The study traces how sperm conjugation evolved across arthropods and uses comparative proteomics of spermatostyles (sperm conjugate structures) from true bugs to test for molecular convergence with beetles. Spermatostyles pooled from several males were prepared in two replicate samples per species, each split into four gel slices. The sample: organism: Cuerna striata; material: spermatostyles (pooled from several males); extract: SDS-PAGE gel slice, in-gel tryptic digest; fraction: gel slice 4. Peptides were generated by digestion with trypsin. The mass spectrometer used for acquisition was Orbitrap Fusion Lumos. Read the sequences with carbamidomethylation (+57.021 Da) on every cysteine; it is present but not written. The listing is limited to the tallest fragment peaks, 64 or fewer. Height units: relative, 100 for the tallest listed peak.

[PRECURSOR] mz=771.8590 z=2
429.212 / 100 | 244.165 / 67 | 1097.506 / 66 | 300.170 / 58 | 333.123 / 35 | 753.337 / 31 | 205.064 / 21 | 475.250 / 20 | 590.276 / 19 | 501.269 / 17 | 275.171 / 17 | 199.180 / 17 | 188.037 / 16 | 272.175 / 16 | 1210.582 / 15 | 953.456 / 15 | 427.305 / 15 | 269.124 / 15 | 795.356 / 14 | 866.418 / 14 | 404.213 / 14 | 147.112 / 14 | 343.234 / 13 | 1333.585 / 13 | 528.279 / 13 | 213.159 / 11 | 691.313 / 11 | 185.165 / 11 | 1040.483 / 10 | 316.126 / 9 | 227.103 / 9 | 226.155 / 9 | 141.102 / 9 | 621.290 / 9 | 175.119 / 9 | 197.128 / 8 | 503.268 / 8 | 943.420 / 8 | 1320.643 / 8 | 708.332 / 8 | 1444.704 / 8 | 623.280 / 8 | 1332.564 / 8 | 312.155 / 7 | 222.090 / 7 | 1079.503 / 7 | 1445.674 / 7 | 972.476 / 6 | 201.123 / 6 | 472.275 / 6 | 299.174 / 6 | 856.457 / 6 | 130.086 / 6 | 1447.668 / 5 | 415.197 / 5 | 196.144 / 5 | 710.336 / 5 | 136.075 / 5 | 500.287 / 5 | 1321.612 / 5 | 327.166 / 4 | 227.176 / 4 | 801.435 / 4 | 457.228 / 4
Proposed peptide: GM[Oxidation]QIGSSLYDAEGAK
Assignment confidence: 0.99
Next best: none
Modified residues: oxidation on M2; Molecular formula: C64H103N17O25S; Theoretical neutral mass: 1541.7032 Da; Bonds covered: 11 of 14; Source protein: Phosphoglycerate kinase (g.25710, A0A1B6FQ82); Residues the ladder does not order: G1-M2, G13-A14
Assignments: 1097.51 = y11; 333.12 = b3; 753.34 = y7; 205.06 = b2; 475.25 = y5; 590.28 = y6; 275.17 = y3; 1210.58 = y12; 269.12 = b3-CH4SO; 866.42 = y8; 404.21 = y4; 147.11 = y1; 1040.48 = y10; 1320.64 = y13-H2O; 1079.50 = y11-H2O; 201.12 = y2-NH3; 130.09 = y1-NH3; 136.08 = Imm-Y; 1321.61 = y13-NH3